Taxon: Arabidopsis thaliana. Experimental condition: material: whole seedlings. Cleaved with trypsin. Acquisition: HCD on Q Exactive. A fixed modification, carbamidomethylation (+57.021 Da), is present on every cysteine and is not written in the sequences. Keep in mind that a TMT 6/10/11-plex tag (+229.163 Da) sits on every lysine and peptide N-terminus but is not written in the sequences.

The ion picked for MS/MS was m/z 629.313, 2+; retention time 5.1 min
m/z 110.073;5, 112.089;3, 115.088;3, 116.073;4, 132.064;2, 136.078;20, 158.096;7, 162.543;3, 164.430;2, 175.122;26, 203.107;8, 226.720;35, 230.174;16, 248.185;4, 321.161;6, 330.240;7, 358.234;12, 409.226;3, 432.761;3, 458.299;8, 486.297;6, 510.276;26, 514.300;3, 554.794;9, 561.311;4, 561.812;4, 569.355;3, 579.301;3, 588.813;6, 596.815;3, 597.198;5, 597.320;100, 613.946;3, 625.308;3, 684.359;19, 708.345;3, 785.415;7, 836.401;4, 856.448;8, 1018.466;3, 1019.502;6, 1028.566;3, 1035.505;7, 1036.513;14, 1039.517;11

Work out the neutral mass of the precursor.
1256.611 Da = 2 × (m/z − 1.00728).

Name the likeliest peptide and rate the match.
QQM[+15.9949]DTAYR
Estimated confidence: confident, 99%

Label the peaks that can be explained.
y_1 = 175.122 | y_3 = 409.226 | y_4 = 510.276 | y_5 = 625.308 | b_1 = 358.234 | b_2 = 486.297 | y_1-NH3 = 158.096 | y_2-NH3 = 321.161 | y_6-CH4SO = 708.345 | y_7-CH4SO = 836.401 | b_4-CH4SO = 684.359 | b_5-CH4SO = 785.415 | b_6-CH4SO = 856.448 | a_1 = 330.240 | a_2 = 458.299 | prec-CH4SO(2+) = 597.320 | Imm-R-NH3 = 112.089 | Imm-Y = 136.078 | intact tag = 230.174

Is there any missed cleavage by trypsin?
Zero missed sites.

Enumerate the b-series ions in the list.
b1 and b2.

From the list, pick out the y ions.
y1, y3, y4 and y5.